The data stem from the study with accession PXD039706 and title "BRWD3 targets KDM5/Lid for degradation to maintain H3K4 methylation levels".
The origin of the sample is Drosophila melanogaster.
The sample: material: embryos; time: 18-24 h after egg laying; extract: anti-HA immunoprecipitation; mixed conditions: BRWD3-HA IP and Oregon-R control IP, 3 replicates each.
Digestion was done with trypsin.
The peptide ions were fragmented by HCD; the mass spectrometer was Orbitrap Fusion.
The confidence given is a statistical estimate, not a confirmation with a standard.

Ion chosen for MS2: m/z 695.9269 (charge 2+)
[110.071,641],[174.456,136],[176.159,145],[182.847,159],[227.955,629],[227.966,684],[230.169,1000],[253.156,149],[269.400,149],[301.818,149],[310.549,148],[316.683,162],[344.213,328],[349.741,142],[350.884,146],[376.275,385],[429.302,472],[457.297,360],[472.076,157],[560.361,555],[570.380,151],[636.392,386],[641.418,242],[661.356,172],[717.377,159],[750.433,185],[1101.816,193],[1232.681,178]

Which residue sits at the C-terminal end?
Lysine, K.

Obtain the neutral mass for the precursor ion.
1389.839 Da, which is the difference m/z − 1.00728 multiplied by 2.

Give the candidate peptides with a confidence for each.
[TMT6plex]-NILANPYK[TMT6plex] - high

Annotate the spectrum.
230.169 is intact tag | 429.302 is a2 | 636.392 is y3 | 376.275 is y1 | 457.297 is b2 | 344.213 is b1 | 641.418 is b4 | 750.433 is y4 | 570.380 is b3